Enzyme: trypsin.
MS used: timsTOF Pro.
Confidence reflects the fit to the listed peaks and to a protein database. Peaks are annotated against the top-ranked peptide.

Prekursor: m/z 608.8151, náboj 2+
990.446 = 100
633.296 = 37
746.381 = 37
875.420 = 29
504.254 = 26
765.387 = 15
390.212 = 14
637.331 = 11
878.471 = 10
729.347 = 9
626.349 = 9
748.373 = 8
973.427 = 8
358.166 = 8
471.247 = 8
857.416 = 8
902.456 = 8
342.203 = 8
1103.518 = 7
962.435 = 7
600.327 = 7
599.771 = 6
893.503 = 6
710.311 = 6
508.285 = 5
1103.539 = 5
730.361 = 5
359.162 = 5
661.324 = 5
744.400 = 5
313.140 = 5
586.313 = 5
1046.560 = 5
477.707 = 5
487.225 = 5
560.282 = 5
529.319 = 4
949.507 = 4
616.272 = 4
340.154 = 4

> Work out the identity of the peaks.
390.212: y3 +SQR
504.254: y4 +N
633.296: y5 +E
746.381: y6 +L
875.420: y7 +E
990.446: y8 +D
1103.539: y9 +I
342.203: b3 +LID
471.247: b4 +E
487.225: y4-NH3
616.272: y5-NH3
729.347: y6-NH3
857.416: y7-H2O
973.427: y8-NH3

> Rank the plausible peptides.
{"LIDELENSQR": "near certain, 99%"}
Probable co-eluting peptide: NGPALQEAYVR, charge 2, m/z 609.32; its peaks: y4 508.285, y5 637.331, y6 765.387, y7 878.471, y8 949.507, y9 1046.560